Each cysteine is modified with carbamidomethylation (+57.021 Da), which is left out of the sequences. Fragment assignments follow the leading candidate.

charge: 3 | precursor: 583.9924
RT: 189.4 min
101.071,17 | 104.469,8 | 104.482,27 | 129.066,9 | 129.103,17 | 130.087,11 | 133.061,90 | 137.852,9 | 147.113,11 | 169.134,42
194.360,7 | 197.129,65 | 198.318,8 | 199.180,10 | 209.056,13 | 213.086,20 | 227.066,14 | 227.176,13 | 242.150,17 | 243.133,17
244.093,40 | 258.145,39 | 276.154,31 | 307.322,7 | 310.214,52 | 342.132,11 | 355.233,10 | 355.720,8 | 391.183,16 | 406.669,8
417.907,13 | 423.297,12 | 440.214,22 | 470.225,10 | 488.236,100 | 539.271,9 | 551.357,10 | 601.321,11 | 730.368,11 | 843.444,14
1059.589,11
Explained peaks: 101.071 Q immonium, 129.103 y1-H2O, 130.087 y1-NH3, 147.113 y1, 227.066 b2-NH3, 244.093 b2, 258.145 y2-H2O, 276.154 y2, 310.214 internal PVI, 342.132 internal PDE, 355.233 internal ILQ, 391.183 y3, 423.297 internal PVIL, 440.214 b4, 470.225 y4-H2O, 488.236 y4, 551.357 internal PVILQ, 601.321 y5, 730.368 y6, 843.444 y7
Assignment: DQPVILQLLEIPDEK
Est. probability: 0.99
Could also be: none in contention
Elemental formula: C79H132N18O26; Monoisotopic mass: 1748.9560 Da; Share of listed intensity explained: 53%; Cleavages seen: 9 of 14; Stretches of unproven order: D1-Q2, P3-V4, I5-L8

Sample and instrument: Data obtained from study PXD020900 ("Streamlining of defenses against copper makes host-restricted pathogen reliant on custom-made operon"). The biological source of the sample is Bordetella bronchiseptica. Recorded for this sample: material: cells; medium: Stainer-Scholte medium. Proteins were proteolysed with trypsin. The experiment used Q Exactive as its mass spectrometer.